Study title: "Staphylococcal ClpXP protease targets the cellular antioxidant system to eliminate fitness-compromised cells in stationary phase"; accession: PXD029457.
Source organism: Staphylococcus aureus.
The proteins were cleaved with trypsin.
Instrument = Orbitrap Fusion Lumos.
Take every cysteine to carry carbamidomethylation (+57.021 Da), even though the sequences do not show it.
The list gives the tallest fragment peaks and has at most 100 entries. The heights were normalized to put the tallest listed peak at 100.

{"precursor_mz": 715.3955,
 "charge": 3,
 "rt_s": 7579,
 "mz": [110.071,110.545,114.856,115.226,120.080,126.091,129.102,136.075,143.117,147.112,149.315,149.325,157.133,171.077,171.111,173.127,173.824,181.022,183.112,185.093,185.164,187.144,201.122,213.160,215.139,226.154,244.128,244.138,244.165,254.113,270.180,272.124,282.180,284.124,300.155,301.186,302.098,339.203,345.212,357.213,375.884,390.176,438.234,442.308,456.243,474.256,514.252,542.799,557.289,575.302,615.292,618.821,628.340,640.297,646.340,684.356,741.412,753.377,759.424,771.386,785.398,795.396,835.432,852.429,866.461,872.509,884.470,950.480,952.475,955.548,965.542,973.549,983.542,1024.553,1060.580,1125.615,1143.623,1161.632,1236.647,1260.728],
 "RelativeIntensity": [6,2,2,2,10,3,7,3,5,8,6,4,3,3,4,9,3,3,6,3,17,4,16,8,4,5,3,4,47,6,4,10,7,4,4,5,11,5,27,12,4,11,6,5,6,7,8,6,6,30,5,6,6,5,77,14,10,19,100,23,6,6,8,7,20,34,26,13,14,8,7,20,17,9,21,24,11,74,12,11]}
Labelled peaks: 129.102 (y1-H2O); 143.117 (int GI-CO); 147.112 (y1); 171.111 (int GI); 173.127 (a2); 183.112 (b2-H2O); 185.164 (int LV-CO); 187.144 (int TL-CO); 201.122 (b2); 213.160 (int LV); 215.139 (int TL); 226.154 (y2-H2O); 244.128 (int SVG); 244.165 (y2); 270.180 (int VGI); 282.180 (b3-H2O); 300.155 (int IAD); 302.098 (int ADD); 339.203 (b4-H2O); 345.212 (y3); 357.213 (b4); 456.243 (y4-H2O); 474.256 (y4); 557.289 (y5-H2O); 575.302 (y5); 646.340 (y6); 741.412 (y7-H2O); 753.377 (b8-H2O); 759.424 (y7); 771.386 (b8); 866.461 (b9-H2O); 872.509 (y8); 884.470 (b9); 955.548 (y9-H2O); 973.549 (y9); 983.542 (b10); 1060.580 (y10); 1143.623 (y11-H2O); 1161.632 (y11)
Top hit: LSVGIADDLVTSTLLATETPK (confidence 0.99)
Modified residues: none
Formula: C94H162N22O34
Monoisotopic mass: 2143.1624 Da
Share of listed intensity explained: 72%
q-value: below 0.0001
Observed mass: 2143.165 Da
Order not fixed by the main ion series: L1-S2, V3-G4, I5-D8